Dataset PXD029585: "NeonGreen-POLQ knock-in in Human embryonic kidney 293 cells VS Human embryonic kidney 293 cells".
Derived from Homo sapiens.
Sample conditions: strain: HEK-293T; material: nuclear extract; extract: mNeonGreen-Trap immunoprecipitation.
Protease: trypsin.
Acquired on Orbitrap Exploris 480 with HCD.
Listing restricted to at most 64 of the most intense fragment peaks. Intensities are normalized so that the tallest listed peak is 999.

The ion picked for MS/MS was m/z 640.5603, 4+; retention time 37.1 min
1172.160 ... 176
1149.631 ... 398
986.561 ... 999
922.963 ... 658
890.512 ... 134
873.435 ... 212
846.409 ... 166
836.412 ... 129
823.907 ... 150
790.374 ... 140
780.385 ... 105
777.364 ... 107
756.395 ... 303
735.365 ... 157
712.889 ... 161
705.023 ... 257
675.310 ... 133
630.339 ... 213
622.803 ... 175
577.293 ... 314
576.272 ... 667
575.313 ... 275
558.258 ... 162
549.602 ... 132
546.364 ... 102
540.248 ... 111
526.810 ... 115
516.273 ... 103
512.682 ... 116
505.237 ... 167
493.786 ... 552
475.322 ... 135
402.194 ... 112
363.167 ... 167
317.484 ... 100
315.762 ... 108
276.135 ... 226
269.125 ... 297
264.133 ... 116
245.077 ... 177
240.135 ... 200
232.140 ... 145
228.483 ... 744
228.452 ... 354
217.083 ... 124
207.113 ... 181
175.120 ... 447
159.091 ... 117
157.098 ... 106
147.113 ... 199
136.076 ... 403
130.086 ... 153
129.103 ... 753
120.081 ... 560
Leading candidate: EKGSSSVDEESFQYPSQQATVKK - 90%
PTMs: none; Chemical formula: C109H171N29O42; Calculated mass: 2558.2136 Da; Explained intensity: 52%; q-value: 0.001; Source protein: HMG domain-containing protein 4 (HMGXB4, Q9UGU5); Location: 200-222; Species: Homo sapiens
Fragment matches:
120.081  imm. F
129.103  y1-H2O
130.086  y1-NH3
136.076  imm. Y
147.113  y1
217.083  internal-ES
240.135  b2-H2O
245.077  internal-DE
276.135  internal-FQ
363.167  internal-SFQ
402.194  b4
475.322  y4
493.786  y9++
546.364  y5
558.258  b6-H2O
575.313  y10++
576.272  b6
630.339  y11-H2O++
712.889  y12++
756.395  y13++
986.561  y9
1149.631  y10